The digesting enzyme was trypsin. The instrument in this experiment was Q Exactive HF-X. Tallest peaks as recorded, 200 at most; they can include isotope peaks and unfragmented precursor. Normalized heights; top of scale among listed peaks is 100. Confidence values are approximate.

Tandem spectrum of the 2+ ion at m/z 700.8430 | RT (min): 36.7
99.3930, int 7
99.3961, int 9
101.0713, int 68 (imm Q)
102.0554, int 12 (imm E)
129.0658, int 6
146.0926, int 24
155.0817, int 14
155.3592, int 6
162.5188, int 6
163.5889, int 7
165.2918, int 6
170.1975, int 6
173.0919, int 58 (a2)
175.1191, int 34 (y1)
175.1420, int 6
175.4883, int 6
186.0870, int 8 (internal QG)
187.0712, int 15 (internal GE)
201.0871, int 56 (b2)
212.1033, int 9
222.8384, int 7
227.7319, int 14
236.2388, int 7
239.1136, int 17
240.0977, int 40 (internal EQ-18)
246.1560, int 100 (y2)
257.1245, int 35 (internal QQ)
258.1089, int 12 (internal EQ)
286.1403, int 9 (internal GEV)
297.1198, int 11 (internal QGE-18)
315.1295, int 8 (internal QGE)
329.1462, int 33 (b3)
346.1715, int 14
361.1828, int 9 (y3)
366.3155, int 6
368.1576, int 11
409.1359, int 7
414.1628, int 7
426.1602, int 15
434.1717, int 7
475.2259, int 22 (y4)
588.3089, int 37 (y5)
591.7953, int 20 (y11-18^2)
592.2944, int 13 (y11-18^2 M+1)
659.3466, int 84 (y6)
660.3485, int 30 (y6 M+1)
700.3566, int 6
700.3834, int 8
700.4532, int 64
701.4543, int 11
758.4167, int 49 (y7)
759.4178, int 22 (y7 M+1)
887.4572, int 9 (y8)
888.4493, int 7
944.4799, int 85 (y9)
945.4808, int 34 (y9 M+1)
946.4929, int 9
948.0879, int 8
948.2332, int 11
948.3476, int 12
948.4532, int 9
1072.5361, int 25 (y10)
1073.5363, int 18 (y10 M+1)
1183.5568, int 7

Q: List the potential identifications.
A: AEQQGEVALNDAR
Est. probability: 0.99

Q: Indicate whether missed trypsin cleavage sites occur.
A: None present.

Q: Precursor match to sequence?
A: The m/z calculates to 700.8419, so the error is +1.6 ppm.

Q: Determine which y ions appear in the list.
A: y1, y2, y3, y4, y5, y6, y7, y8, y9 and y10.